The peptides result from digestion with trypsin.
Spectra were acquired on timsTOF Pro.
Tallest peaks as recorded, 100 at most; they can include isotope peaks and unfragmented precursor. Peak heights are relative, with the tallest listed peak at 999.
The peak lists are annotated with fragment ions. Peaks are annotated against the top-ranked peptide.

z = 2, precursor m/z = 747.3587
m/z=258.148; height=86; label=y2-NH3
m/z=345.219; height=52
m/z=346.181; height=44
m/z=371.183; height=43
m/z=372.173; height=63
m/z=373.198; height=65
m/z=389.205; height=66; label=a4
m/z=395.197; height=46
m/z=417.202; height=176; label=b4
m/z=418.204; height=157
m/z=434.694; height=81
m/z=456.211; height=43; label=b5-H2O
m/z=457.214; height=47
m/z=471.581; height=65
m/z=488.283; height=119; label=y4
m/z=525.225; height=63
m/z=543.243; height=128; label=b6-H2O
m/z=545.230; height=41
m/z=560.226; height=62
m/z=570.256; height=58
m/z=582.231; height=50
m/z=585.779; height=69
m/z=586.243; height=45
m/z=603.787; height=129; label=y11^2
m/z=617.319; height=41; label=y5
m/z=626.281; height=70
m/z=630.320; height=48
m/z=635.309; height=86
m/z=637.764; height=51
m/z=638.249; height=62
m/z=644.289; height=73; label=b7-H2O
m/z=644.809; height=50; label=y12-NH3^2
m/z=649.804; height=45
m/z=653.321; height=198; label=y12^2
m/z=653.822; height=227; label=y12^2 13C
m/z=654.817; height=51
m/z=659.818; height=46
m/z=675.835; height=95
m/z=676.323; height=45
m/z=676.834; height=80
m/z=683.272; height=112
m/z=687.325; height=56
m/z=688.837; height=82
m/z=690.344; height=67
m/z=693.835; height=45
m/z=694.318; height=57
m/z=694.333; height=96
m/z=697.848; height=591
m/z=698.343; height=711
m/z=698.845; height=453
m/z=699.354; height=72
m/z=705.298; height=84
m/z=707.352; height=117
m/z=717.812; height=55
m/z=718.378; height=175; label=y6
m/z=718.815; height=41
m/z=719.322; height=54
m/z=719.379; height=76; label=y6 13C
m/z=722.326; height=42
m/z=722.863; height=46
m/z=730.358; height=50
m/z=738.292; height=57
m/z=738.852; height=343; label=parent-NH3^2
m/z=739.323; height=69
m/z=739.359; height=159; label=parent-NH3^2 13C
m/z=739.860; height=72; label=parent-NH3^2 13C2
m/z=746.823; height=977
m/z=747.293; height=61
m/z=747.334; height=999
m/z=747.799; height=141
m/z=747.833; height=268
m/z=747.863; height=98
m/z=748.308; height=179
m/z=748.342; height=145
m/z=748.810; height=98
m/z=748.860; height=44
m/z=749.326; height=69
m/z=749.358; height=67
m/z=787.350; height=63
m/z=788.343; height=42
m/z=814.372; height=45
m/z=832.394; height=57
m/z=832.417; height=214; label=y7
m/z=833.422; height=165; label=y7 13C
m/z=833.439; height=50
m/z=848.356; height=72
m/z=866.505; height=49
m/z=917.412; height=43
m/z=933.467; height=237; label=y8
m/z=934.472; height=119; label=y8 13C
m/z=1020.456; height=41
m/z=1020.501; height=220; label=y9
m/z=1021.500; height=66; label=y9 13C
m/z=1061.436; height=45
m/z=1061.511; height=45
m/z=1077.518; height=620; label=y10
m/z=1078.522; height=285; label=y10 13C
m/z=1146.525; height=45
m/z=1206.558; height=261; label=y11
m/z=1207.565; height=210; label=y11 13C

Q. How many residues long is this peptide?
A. 14 residues.

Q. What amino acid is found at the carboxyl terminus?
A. Lysine, symbol K.

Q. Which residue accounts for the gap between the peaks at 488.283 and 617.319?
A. They sit 129.036 apart, and that matches glutamate (E) (residue mass 129.043).

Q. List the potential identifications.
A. STVEGSTNTENVQK, probability 99%